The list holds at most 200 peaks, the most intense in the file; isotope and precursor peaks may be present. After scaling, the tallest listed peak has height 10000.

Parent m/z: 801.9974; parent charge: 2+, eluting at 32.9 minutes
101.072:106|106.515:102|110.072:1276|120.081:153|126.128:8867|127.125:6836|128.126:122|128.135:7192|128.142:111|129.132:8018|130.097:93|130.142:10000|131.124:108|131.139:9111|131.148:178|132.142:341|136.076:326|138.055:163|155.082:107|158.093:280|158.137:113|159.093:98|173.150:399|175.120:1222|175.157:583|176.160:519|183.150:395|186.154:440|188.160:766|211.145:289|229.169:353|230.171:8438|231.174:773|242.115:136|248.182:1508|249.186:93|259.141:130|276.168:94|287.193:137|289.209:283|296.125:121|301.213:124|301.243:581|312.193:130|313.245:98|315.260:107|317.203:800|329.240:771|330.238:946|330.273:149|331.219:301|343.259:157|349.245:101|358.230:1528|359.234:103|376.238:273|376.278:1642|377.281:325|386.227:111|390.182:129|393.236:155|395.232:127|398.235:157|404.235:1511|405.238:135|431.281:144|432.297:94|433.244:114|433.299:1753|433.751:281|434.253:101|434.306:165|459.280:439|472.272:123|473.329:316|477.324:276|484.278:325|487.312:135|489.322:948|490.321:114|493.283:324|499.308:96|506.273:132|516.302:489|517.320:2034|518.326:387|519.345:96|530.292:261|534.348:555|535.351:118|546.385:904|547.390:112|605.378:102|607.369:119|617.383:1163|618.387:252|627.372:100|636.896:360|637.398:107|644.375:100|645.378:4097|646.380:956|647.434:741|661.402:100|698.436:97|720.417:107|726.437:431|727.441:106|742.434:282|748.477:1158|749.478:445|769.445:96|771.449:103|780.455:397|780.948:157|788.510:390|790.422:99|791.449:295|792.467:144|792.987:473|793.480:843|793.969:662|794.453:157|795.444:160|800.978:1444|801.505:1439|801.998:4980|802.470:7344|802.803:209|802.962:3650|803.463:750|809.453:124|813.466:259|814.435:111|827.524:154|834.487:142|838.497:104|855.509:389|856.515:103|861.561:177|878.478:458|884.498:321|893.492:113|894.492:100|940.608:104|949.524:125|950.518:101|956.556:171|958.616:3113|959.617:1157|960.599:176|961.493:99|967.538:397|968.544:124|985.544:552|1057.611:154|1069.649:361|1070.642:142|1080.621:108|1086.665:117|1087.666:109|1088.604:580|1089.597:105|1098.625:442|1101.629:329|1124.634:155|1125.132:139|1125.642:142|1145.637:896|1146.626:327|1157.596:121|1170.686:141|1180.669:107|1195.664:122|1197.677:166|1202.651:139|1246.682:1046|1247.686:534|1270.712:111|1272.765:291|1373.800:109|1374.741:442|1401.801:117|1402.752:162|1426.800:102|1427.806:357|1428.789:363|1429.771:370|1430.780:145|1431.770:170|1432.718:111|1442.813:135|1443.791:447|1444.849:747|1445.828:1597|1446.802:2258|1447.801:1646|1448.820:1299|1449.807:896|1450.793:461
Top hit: (+229.16)-SSLQPITTLGK(+229.16) (prob. 0.99)
Modifications: a TMT 6/10/11-plex tag on the N-terminus and a TMT 6/10/11-plex tag on K11
Elemental formula: C66[13C]8H129N15[15N]2O21
Error: +2.8 ppm
Share of listed intensity explained: 61%
Bonds covered: 10 of 10
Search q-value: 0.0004
From protein: Inactive tyrosine-protein kinase 7 (PTK7, Q13308)
Position in protein: 794-804
Taxon: Homo sapiens
Measured neutral mass: 1601.980 Da
Residues the ladder does not order: none
What each peak is:
| m/z | ion |
|---|---|
| 101.07 | imm. Q |
| 126.13 | reporter |
| 127.13 | reporter |
| 128.13 | reporter |
| 128.14 | reporter |
| 128.14 | reporter |
| 129.13 | reporter |
| 130.14 | reporter |
| 131.14 | reporter |
| 131.15 | reporter |
| 132.14 | reporter+i |
| 230.17 | cleaved tag |
| 231.17 | cleaved tag+i |
| 289.21 | a1 |
| 312.19 | int(PIT) |
| 317.20 | b1 |
| 376.24 | a2 |
| 376.28 | y1 |
| 377.28 | y1+i |
| 386.23 | b2-H2O |
| 404.24 | b2 |
| 405.24 | b2+i |
| 431.28 | y6²⁺ |
| 433.30 | y2 |
| 434.31 | y2+i |
| 489.32 | a3 |
| 490.32 | a3+i |
| 499.31 | b3-H2O |
| 517.32 | b3 |
| 518.33 | b3+i |
| 546.39 | y3 |
| 547.39 | y3+i |
| 617.38 | a4 |
| 618.39 | a4+i |
| 627.37 | b4-H2O |
| 645.38 | b4 |
| 646.38 | b4+i |
| 647.43 | y4 |
| 742.43 | b5 |
| 748.48 | y5 |
| 749.48 | y5+i |
| 792.99 | parent-H2O²⁺ |
| 793.48 | parent-NH3²⁺ |
| 802.00 | parent²⁺ |
| 827.52 | a6 |
| 838.50 | b6-NH3 |
| 855.51 | b6 |
| 856.52 | b6+i |
| 861.56 | y6 |
| 940.61 | y7-H2O |
| 956.56 | b7 |
| 958.62 | y7 |
| 959.62 | y7+i |
| 1057.61 | b8 |
| 1069.65 | y8-NH3 |
| 1086.67 | y8 |
| 1087.67 | y8+i |
| 1170.69 | b9 |

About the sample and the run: Source species: Homo sapiens. The sample: run type: fraction series; material: synovial tissue; mixed groups: rheumatoid arthritis pools and osteoarthritis pools; extract: high pH reversed-phase peptide fraction. Cleaved with trypsin. Measured on Q Exactive (HCD).